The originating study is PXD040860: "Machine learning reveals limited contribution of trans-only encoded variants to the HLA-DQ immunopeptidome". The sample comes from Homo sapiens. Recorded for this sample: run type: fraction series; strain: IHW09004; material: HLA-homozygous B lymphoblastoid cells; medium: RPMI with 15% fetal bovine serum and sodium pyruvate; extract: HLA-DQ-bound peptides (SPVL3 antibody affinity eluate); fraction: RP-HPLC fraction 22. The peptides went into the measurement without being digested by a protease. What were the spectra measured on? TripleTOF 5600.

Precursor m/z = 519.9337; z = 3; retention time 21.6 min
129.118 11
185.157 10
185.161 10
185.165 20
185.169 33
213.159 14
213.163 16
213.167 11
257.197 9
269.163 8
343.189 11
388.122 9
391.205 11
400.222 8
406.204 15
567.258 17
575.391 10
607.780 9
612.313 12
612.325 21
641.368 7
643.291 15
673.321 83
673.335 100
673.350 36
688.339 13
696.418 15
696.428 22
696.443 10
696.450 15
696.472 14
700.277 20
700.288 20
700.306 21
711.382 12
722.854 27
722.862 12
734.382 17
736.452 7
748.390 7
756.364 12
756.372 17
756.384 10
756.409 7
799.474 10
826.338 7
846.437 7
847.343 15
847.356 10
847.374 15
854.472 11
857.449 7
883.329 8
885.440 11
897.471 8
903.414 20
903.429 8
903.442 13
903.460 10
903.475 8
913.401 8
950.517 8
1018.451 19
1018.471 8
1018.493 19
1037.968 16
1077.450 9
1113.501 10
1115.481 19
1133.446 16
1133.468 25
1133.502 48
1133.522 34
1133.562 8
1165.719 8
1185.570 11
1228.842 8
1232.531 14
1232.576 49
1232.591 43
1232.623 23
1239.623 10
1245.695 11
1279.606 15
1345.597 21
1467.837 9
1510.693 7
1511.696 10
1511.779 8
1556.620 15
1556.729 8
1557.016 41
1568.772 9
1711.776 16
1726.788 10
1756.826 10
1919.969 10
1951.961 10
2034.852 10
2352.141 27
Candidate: IVLVDDFSDREHL
Est. probability: 99%
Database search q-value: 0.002; Taxon: Homo sapiens; Order not shown by the fragments: S8-E11, H12-L13
Ions assigned: 269.16 y2; 756.36 y6; 903.43 y7; 1018.45 y8; 1133.50 y9; 1232.58 y10; 673.32 y11 2+; 722.85 y12 2+; 213.16 b2; 1115.48 y9-H2O; 607.78 y10-H2O 2+; 185.17 a2